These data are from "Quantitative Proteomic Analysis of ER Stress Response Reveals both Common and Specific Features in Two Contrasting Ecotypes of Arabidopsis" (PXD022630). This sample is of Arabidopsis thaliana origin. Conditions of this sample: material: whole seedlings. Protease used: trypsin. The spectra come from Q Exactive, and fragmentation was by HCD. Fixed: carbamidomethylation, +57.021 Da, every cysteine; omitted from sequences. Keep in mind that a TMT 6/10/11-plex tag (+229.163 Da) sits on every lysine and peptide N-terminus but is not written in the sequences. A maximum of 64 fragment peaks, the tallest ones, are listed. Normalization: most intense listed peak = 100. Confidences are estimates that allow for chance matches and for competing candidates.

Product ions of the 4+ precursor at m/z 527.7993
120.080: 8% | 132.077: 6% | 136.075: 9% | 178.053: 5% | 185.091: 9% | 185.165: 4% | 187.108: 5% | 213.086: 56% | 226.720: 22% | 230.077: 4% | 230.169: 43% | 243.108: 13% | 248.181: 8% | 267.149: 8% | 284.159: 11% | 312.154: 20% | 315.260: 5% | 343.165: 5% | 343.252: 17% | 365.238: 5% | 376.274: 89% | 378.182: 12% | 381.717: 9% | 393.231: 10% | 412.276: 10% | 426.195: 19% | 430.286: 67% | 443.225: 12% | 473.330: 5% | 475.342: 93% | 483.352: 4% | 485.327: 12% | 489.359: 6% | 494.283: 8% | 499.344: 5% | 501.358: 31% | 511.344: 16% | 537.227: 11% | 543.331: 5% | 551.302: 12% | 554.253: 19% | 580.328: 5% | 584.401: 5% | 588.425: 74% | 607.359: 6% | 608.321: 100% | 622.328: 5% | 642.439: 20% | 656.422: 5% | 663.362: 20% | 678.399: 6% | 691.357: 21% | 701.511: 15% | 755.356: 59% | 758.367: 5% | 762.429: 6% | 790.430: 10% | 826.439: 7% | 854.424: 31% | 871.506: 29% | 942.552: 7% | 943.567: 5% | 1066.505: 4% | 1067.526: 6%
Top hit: YTGGM(ox)VPDVNQIIVK
Confidence: 99%
Theoretical neutral mass: 2107.1753 Da; Mass error: -3.4 ppm; Matched intensity: 63%; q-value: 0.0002; Residues whose order the peaks leave open: P7-D8, V9-Q11
Annotation: 136.075 imm(Y), 185.091 int(PD-CO), 213.086 int(PD), 230.169 cleaved tag, 243.108 int(NQ), 312.154 int(VPD), 365.238 a1, 376.274 y1, 393.231 b1, 426.195 int(PDVN), 475.342 y2, 494.283 b2, 551.302 b3, 554.253 int(PDVNQ), 580.328 a4, 588.425 y3, 608.321 b4, 691.357 b5-CH4SO, 701.511 y4, 755.356 b5, 790.430 b6-CH4SO, 826.439 a6, 854.424 b6, 1066.505 b8, 1067.526 b8 M+1